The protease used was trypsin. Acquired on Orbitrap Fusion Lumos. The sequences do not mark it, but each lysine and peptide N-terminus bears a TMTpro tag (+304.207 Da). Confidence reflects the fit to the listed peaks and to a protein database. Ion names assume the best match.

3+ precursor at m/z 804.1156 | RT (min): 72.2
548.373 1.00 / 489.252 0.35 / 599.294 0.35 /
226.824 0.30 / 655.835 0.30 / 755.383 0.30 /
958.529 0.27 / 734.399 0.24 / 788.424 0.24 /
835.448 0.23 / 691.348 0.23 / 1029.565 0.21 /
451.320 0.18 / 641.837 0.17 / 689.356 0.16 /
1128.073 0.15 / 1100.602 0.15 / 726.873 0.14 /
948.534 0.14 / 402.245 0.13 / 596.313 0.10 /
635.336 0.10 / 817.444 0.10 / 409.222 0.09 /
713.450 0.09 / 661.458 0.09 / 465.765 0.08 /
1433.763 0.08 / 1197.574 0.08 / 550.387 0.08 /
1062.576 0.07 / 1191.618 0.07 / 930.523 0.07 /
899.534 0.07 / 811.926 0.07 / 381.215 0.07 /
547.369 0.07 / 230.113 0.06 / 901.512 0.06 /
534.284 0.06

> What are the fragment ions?
mz,ion
451.320,y1 +K
548.373,y2 +P
661.458,y3 +I
534.284,b3 +GGD
635.336,b4 +T
734.399,b5 +V
835.448,b6 +T
948.534,b7 +L
1062.576,b8 +N
1191.618,b9 +E
817.444,b6-H2O
930.523,b7-H2O

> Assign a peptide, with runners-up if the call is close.
1. GGDTVTLNETDLTQIPK, probability 99%
Probable co-eluting peptide: RANDTDYGLAAGIVTADLNR/3 at m/z 804.09, with y3 402.245, y6 689.356, y7 788.424, y8 901.512, y9 958.529, y10 1029.565, y11 1100.602